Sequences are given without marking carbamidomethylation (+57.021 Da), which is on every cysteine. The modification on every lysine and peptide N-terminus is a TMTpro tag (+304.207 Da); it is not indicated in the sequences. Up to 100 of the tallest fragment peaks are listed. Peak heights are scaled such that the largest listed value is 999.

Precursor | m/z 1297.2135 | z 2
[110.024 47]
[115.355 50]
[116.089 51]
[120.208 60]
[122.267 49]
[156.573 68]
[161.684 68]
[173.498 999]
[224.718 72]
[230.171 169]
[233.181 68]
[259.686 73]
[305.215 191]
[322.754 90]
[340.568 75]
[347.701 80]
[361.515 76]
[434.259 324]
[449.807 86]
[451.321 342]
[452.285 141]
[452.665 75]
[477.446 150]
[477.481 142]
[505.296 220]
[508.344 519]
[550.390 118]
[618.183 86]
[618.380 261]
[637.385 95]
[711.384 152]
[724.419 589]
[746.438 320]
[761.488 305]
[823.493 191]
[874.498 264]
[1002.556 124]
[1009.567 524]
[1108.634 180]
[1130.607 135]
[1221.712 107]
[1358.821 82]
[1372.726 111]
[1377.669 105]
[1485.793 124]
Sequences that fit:
* EAIQQQQNQLVWVSEGK 0.99
Elemental formula: C102[13C]14H187N27[15N]4O35
Monoisotopic mass: 2592.4157 Da
Share of listed intensity explained: 57%
Bond coverage: 15 of 16
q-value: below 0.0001
Source protein: Tight junction protein 1 (Tjp1, P39447)
Protein positions: 788-804
Neutral mass: 2592.412 Da
Order taken from the database: N8-Q9
Annotated peaks: 305.215 (tag ion), 434.259 (b_1), 451.321 (y_1), 505.296 (b_2), 508.344 (y_2), 618.380 (b_3), 637.385 (y_3), 724.419 (y_4), 746.438 (b_4), 823.493 (y_5), 874.498 (b_5), 1002.556 (b_6), 1009.567 (y_6), 1108.634 (y_7), 1130.607 (b_7), 1221.712 (y_8), 1372.726 (b_9), 1485.793 (b_10)

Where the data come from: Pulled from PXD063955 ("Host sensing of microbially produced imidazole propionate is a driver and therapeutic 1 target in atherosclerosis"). The sample was taken from Mus musculus. Proteins were proteolysed with trypsin. These are HCD spectra acquired on Orbitrap Fusion.